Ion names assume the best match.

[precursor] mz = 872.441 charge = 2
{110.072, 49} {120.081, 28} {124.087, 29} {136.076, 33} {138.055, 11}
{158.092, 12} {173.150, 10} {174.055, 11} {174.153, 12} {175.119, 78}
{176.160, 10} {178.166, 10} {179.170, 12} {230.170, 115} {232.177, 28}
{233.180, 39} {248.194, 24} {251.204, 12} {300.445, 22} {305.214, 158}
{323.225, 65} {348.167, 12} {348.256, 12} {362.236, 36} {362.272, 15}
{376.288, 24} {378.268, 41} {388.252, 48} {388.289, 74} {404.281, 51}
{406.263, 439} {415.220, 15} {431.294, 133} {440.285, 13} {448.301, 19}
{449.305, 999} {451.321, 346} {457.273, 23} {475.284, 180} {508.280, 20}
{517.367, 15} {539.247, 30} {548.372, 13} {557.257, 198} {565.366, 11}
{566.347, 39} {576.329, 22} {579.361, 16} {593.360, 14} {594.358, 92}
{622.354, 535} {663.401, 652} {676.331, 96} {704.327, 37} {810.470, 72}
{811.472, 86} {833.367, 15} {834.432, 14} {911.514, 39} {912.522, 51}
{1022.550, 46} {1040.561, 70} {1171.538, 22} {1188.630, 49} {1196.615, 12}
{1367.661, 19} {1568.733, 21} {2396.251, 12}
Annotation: y1 +K(+304.21) at 451.321 | y2 +D at 566.347 | y3 +P at 663.401 | y4 +F at 810.470 | y5 +T at 911.514 | y6 +E at 1040.561 | b1 +(+304.21)-T at 406.263 | b2 +C(+47.98) at 557.257 | b3 +F at 704.327 | b4 +E at 833.367 | y6-H2O at 1022.550 | b2-H2O at 539.247 | a1 at 378.268 | a3 at 676.331 | imm(F) at 120.081 | whole tag at 305.214
Shortlist: {"(+304.21)-TC(+47.98)FETFPDK(+304.21)": "fairly high"}
Molecular formula: C65[13C]14H120N12[15N]4O25S; Calculated mass: 1742.8682 Da; Cleavages seen: 8 of 8; Protein match: Glycogen phosphorylase, brain form (PYGB, P11216); Protein positions: 325-333; Species: Homo sapiens; Measured neutral mass: 1742.867 Da

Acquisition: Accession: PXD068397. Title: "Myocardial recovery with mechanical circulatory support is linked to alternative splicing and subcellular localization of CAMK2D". The analysed material came from Homo sapiens. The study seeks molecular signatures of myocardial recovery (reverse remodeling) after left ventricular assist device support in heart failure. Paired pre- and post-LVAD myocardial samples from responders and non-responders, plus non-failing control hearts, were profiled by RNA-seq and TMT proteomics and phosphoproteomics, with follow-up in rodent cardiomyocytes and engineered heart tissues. Digested with trypsin. MS/MS acquired on Q Exactive HF-X. Fragment peaks have been charge-reduced to 1+ wherever their charge could be determined.